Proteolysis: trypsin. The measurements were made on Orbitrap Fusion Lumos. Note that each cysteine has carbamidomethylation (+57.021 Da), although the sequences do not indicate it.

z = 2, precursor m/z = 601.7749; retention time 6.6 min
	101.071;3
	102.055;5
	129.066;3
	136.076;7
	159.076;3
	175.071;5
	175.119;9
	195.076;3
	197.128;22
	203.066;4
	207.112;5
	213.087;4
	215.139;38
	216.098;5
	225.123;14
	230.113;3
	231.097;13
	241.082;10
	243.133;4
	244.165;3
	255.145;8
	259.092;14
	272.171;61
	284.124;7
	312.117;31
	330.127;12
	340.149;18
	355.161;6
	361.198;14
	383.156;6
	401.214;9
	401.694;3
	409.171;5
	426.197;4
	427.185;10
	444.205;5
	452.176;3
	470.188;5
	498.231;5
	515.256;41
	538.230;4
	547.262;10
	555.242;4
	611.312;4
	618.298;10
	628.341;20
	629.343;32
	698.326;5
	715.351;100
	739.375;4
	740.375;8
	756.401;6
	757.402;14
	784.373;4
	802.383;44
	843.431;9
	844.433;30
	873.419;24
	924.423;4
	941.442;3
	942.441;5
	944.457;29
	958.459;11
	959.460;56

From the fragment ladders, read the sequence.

Precursor neutral mass is 1201.535 Da (m/z 601.7749, charge state 2+).

Reading the y ions from the C-terminus, with water plus a proton (19.018) as the start:
y1 175.119: +156.101 = R
y2 361.198: +186.079 = W
y 547.262: +186.064 = a gap consistent with W, or A + D, or E + G
y 618.298: +71.036 = A
y 715.351: +97.053 = P
y 802.383: +87.032 = S
y 873.419: +71.036 = A
y 944.457: +71.038 = A
The gap from the last y ion to the whole peptide (MH+) is 258.09, which corresponds to maybe E + E

Starting from a proton (1.007), the b series reads from the N-terminus:
b2 259.092: +258.085 = maybe E + E
b3 330.127: +71.035 = A

These steps get as far as [258.085 Da]AASPA[186.064 Da]WR, leaving the gaps open.

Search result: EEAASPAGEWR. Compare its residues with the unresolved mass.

258.085 Da is EE, whose residues add up to 258.085.
186.064 Da is GE, whose residues add up to 186.064.
Its calculated mass is 1201.536 Da, and the precursor gives 1201.535.

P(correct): 99%
Ion assignments: [(715.351, "y_6+"), (802.383, "y_7+"), (312.117, "b_3-H2O+"), (944.457, "y_9+"), (873.419, "y_8+"), (361.198, "y_2+"), (259.092, "b_2+"), (231.097, "a_2+"), (330.127, "b_3+"), (547.262, "y_4+"), (618.298, "y_5+"), (241.082, "b_2-H2O+"), (175.119, "y_1+"), (355.161, "PAGE internal"), (383.156, "b_4-H2O+"), (102.055, "a_1+"), (470.188, "b_5-H2O+"), (698.326, "y_6-NH3+"), (784.373, "y_7-H2O+"), (159.076, "AS internal"), (230.113, "AAS internal"), (401.694, "y_7++"), (101.071, "AG-CO internal"), (129.066, "AG internal")]